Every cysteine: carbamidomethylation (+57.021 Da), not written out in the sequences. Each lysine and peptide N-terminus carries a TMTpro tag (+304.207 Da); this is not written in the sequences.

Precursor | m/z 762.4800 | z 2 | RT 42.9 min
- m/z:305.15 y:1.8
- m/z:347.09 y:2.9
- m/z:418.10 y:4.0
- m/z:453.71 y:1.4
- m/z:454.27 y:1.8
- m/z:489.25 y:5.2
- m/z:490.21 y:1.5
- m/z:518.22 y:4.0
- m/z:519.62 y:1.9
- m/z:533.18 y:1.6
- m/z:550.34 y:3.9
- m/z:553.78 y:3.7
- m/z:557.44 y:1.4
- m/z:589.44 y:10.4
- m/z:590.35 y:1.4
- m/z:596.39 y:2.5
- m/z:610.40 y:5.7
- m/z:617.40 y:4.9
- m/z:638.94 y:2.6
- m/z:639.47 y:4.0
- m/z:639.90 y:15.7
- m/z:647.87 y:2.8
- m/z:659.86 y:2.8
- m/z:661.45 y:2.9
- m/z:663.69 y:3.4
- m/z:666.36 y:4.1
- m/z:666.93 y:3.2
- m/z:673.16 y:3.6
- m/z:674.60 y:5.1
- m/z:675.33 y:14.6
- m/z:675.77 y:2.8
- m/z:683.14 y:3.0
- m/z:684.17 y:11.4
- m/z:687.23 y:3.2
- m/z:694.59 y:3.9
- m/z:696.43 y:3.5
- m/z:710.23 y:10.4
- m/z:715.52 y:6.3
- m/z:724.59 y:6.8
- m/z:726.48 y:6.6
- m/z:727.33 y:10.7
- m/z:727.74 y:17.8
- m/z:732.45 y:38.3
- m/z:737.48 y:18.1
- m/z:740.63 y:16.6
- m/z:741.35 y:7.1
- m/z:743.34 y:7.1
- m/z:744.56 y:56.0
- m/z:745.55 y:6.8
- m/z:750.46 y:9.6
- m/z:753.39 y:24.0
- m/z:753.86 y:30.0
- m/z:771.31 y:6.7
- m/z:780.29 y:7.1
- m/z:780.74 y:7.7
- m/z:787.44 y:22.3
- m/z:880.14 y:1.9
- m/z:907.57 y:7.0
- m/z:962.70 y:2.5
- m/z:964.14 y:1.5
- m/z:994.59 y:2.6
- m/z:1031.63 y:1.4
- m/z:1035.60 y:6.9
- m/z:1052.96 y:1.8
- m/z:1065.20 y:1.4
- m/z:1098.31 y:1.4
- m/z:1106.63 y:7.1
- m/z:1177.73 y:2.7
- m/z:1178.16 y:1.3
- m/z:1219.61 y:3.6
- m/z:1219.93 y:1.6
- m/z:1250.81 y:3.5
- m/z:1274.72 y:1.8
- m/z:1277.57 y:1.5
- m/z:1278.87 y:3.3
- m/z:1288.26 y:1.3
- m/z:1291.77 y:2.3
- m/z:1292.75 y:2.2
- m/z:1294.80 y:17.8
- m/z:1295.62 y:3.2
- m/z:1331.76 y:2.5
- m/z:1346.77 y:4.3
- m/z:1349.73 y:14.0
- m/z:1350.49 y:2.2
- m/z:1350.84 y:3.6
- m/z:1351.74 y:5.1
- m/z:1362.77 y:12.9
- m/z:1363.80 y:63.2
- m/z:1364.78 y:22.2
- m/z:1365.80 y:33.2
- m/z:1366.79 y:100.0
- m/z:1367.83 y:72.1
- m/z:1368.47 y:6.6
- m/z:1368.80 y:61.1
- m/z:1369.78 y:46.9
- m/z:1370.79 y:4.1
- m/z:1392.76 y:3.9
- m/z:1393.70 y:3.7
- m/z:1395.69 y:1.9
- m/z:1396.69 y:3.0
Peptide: KGIQAATAR
Confidence: secure, 99%
Mods: only the fixed ones | Chemical formula: C54[13C]14H120N16[15N]4O18 | Precursor mass error: +0.9 ppm | Explained intensity: 17% | Protein match: DNA gyrase subunit B (gyrB, A0A291QCA5) | Position in protein: 423-431 | Protein's organism: Streptomyces formicae | Order not fixed by the main ion series: G2-I3
Interpreted peaks: [(347.09, "y_3+"), (418.10, "y_4+"), (489.25, "y_5+"), (490.21, "y_5+ M+1"), (589.44, "b_6++"), (617.40, "y_6+"), (639.90, "b_7++"), (675.33, "b_8++"), (737.48, "b_1+"), (753.86, "p-H2O++"), (787.44, "y_8+"), (907.57, "b_3+"), (1035.60, "b_4+"), (1106.63, "b_5+"), (1177.73, "b_6+"), (1250.81, "a_7+"), (1278.87, "b_7+"), (1331.76, "b_8-H2O+"), (1349.73, "b_8+")]

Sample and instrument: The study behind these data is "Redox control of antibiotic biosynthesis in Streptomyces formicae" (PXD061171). Biological source: Streptomyces formicae. Conditions of this sample: material: whole-cell biomass; medium: SFM agar; time: 5 days growth. Digestion of the proteins employed trypsin. Fragment spectra were generated by CID and measured on Orbitrap Eclipse. Fragments were measured at unit resolution, so match them within 0.5 m/z.